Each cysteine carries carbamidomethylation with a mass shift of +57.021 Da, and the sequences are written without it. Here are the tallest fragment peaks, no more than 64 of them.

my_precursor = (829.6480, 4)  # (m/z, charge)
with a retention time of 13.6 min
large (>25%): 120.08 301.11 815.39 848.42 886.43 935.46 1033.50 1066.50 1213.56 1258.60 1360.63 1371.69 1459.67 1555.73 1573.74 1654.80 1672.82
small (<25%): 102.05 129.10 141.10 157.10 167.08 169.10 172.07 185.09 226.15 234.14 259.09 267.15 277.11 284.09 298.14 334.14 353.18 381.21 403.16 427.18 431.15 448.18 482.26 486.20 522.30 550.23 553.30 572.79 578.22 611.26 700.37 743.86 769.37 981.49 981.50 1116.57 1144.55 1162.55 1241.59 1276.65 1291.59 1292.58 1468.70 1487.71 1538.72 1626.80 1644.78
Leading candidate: KPLSTHSTEYNLDSVPSPAEEFADFATFSK (prob. 0.99)
Elemental formula: C149H219N35O51; Precursor mass error: +0.3 ppm; Cleavages seen: 19 of 29; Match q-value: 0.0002; Neutral mass: 3314.563 Da
What each peak is: 102.05 is E immonium; 120.08 is F immonium; 129.10 is y1-H2O; 141.10 is int. PA-CO; 157.10 is int. PS-CO; 167.08 is int. PS-H2O; 169.10 is int. PA; 185.09 is int. PS; 226.15 is b2; 234.14 is y2; 259.09 is int. EE; 298.14 is int. PAE; 334.14 is int. FAD; 353.18 is int. PSPA; 381.21 is y3; 427.18 is int. PAEE; 482.26 is y4; 553.30 is y5; 572.79 is b10(2+); 611.26 is int. PSPAEE; 700.37 is y6; 743.86 is b13(2+); 815.39 is y7; 886.43 is y8; 981.50 is b9; 1033.50 is y9; 1116.57 is a10; 1144.55 is b10; 1162.55 is y10; 1241.59 is b11-NH3; 1258.60 is b11; 1291.59 is y11; 1371.69 is b12; 1459.67 is y13; 1468.70 is b13-H2O; 1555.73 is b14-H2O; 1573.74 is b14; 1654.80 is b15-H2O; 1672.82 is b15

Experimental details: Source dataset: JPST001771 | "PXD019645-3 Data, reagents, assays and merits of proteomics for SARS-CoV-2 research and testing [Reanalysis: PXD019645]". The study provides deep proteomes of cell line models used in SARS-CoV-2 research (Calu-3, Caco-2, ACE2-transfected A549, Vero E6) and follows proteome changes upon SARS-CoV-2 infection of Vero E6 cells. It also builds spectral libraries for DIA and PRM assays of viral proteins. The digest was prepared with trypsin. The measurements were made on Orbitrap Fusion Lumos.